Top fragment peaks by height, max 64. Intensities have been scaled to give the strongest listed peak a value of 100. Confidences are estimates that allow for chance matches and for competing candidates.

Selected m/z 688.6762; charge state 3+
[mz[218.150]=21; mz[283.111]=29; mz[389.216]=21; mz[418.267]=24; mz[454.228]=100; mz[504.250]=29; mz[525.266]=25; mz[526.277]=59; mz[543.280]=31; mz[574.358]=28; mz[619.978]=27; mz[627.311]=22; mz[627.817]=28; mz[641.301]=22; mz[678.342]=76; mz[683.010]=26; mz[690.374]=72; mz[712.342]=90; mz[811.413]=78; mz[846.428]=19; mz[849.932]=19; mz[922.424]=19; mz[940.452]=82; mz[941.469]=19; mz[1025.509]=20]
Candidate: SGQTHKVEGTVEVAN[Deamidated]HQGGK
How sure: fairly high
Modified residues: deamidation on N15; Chemical formula: C85H138N28O32; Explained intensity: 48%; Backbone bonds with an ion: 7 of 19
Marked peaks: 389.216 (y4+); 504.250 (b10-H2O++); 526.277 (y5+); 627.311 (b12++); 627.817 (b12++ 13C); 641.301 (y6+); 683.010 (precursor-NH3+++); 712.342 (y7+); 811.413 (y8+); 940.452 (y9+); 1025.509 (b10+)

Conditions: Species sampled: Nasonia vitripennis. Proteins were cut into peptides with trypsin. Acquisition instrument: Q Exactive HF.